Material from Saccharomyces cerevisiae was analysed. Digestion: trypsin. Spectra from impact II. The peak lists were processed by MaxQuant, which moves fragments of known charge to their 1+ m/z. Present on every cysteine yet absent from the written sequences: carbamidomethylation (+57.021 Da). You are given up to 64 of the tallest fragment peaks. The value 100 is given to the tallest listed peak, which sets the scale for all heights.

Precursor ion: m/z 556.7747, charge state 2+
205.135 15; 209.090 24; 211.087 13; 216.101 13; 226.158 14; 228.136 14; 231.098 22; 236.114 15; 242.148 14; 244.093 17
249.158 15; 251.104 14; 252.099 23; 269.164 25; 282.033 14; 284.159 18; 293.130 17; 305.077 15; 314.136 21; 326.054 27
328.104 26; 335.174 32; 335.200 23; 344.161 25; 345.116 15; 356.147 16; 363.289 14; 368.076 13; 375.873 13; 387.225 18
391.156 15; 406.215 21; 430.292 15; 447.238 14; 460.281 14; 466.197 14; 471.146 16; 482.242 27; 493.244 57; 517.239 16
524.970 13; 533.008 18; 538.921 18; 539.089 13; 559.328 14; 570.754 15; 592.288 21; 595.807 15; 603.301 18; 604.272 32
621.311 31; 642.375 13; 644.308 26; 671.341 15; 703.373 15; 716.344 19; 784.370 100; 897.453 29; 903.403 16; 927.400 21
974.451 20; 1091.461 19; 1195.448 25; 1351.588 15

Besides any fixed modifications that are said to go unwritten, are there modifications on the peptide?
None to report.

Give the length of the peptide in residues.
10 amino acid residues.

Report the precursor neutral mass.
In daltons, 1111.535, from (m/z − 1.00728) × 2.

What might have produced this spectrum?
NTIYQSAMGK
Assignment confidence: 99%
Other possibilities: nothing close

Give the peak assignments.
b2 (216.101); y3 (335.174); y4 (406.215); y5 (493.244); y6-H2O (603.301); y6-NH3 (604.272); y6 (621.311); y7 (784.370); y8 (897.453)

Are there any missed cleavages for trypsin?
Count: 0.

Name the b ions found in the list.
b2.